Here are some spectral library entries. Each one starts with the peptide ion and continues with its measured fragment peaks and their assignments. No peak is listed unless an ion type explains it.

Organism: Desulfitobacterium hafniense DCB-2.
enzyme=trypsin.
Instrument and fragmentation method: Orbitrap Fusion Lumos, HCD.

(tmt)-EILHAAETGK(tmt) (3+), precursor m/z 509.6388
102.055	24	imm(E)
110.072	589	imm(H)
115.087	18	AA-CO internal
143.082	24	AA internal
181.109	17	HA-CO internal
209.104	34	HA internal
230.171	139	cleaved tag
331.220	24	a1
359.215	144	b1
361.726	405	b4++
376.278	71	y1
397.244	134	b5++
432.763	50	b6++
433.300	217	y2
444.305	63	a2
472.300	365	b2
497.285	23	b7++
534.348	292	y3
557.390	73	a3
585.385	999	b3
645.381	61	y4-H2O
663.392	192	y4
694.449	28	a4
716.418	22	y5-H2O
722.444	56	b4
734.429	271	y5
787.456	19	y6-H2O
793.482	17	b5
805.466	151	y6
Reliability: firm

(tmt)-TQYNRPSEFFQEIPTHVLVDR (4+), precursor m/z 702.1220
101.071	71	imm(Q)
102.055	81	imm(E)
110.072	440	imm(H)
120.081	406	imm(F)
136.076	54	imm(Y)
175.120	430	y1
209.141	103	HV-CO internal
213.161	50	VL internal
230.171	306	cleaved tag
237.136	81	HV internal
239.115	80	TH internal
273.121	55	y2-NH3
276.135	63	FQ internal
290.147	53	y2
318.157	53	PTH-H2O internal
336.168	89	PTH internal
369.719	207	y6++
372.190	58	y3-NH3
389.216	91	y3
435.237	128	PTHV internal
459.279	86	b2
468.769	126	y8++
502.301	377	y4
548.322	49	PTHVL internal
601.370	401	y5
603.313	441	b8++
676.847	588	b9++
736.384	313	b4
738.429	242	y6
750.382	539	b10++
814.411	764	b11++
839.478	241	y7
875.462	92	b5-NH3
878.933	999	b12++
892.493	55	b5
918.519	95	y8-H2O
935.474	199	b13++
936.530	914	y8
1049.614	51	y9
1178.659	45	y10
1188.593	52	b8-NH3
1249.665	66	b19-H2O++
Reliability: firm

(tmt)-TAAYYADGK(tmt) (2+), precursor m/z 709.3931
136.076	59	imm(Y)
230.171	999	cleaved tag
303.224	79	a1
331.220	170	b1
374.263	63	a2
376.278	114	y1
402.257	205	b2
433.300	364	y2
445.300	58	a3
473.295	279	b3
548.327	84	y3
608.364	81	a4
619.365	114	y4
636.359	227	b4
700.386	21	precursor-H2O++
771.428	49	a5
782.429	119	y5
799.424	102	b5
870.460	52	b6
945.492	79	y6
985.487	186	b7
1016.530	55	y7
1042.507	26	b8
1087.568	67	y8
Reliability: firm

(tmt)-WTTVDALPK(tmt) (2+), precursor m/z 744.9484
230.171	999	cleaved tag
376.278	190	y1
416.252	116	b1
473.331	716	y2
517.299	101	b2
618.348	91	b3
657.451	87	y4
717.411	55	b4
772.479	76	y5
832.444	475	b5
903.482	218	b6
988.577	84	a7
1016.566	163	b7
Reliability: firm

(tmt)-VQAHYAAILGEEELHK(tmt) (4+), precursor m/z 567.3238
102.056	87	imm(E)
110.072	829	imm(H)
136.077	407	imm(Y)
157.135	99	AI-CO internal
185.130	56	AI internal
187.073	103	GE internal
207.114	79	YA-CO internal
230.172	321	cleaved tag
235.110	163	YA internal
241.084	64	EE-H2O internal
256.168	99	AAI internal
257.173	464	y2++
259.095	93	EE internal
300.158	67	LGE internal
301.246	53	a1
306.147	166	YAA internal
313.716	85	y3++
316.117	74	GEE internal
329.242	144	b1
333.203	937	b4++
369.232	46	y4-H2O++
376.279	832	y1
414.736	479	b5++
429.202	53	LGEE internal
433.754	56	y5-H2O++
442.760	52	y5++
445.160	55	GEEE internal
450.255	719	b6++
457.302	572	b2
485.773	963	b7++
500.344	227	a3
513.340	883	y2
528.339	999	b3
535.793	172	y7++
542.316	190	b8++
592.335	190	y8++
598.859	41	b9++
626.425	251	y3
627.369	48	b10++
627.871	52	b10++ isotope
637.404	114	a4
648.878	55	y9++
665.399	398	b4
684.397	45	y10++
684.898	46	y10++ isotope
691.891	46	b11++
755.468	113	y4
828.464	44	b5
884.511	95	y5
899.501	43	b6
970.539	60	b7
1013.555	41	y6
1070.577	221	y7
1183.661	98	y8
Reliability: firm

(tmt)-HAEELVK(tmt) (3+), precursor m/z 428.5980
102.055	147	imm(E)
110.072	143	imm(H)
184.119	125	b1++
219.638	83	b2++
230.171	589	cleaved tag
284.159	229	b3++
339.236	113	a1
348.681	160	b4++
367.231	709	b1
376.278	999	y1
410.274	45	a2
438.269	349	b2
475.347	612	y2
539.316	63	a3
567.311	393	b3
588.431	116	y3
668.360	185	a4
696.354	439	b4
717.473	57	y4
781.444	47	a5
809.437	45	b5
Reliability: firm